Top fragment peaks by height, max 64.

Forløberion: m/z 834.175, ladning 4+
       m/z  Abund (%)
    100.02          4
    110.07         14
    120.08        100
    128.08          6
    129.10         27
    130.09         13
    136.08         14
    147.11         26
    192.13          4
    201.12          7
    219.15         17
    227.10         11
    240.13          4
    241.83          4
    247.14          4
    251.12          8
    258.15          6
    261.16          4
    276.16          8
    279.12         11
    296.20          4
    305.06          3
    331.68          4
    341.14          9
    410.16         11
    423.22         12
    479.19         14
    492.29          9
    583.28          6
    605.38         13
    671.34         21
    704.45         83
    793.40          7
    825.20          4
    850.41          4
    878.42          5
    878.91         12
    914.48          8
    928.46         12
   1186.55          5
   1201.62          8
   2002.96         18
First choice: ILQHLVPENSSLFVGN(deam)SMPIRDVDTFFEK
Reliability: 0.70
Observed mass: 3332.671 Da
Labelled peaks: 147.11 y(1)+; 276.16 y(2)+; 423.22 y(3)+; 671.34 y(5)+; 850.41 y(14)++; 878.91 y(15)++; 928.46 y(16)++; 2002.96 y(17)+; 492.29 b(4)+; 605.38 b(5)+; 704.45 b(6)+; 129.10 y(1)-H2O+; 130.09 y(1)-NH3+; 258.15 y(2)-H2O+; 1201.62 b(11)-NH3+; 201.12 int. SL; 219.15 int. FV-CO; 227.10 int. PE; 247.14 int. FV; 261.16 int. LF; 341.14 int. PEN; 110.07 H immonium; 120.08 F immonium

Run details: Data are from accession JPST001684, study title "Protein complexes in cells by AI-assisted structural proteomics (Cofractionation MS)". The sample under study is from Bacillus subtilis subsp. subtilis str. 168. Sample details: strain: 168. Proteins were digested with trypsin. Data acquired on Q Exactive.